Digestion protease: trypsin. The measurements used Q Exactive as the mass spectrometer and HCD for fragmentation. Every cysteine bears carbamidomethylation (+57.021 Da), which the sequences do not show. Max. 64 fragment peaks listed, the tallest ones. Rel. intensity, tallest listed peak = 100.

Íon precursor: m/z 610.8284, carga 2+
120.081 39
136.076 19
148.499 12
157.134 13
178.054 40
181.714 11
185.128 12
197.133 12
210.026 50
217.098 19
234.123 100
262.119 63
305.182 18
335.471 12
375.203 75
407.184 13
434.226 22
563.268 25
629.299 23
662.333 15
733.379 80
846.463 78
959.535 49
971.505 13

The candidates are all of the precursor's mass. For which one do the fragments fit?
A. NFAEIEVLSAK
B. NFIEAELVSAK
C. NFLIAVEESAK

Option C: NFLIAVEESAK. Match counts for b and y ions: 3 for A, 5 for B and 9 for C.

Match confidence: 99%
Fragment matches:
ion	m/z
y3 +SAK	305.182
y4 +E	434.226
y5 +E	563.268
y6 +V	662.333
y7 +A	733.379
y8 +I	846.463
y9 +L	959.535
b2 +NF	262.119
b3 +L	375.203
a2	234.123
IA-28 internal	157.134
IA internal	185.128
imm F	120.081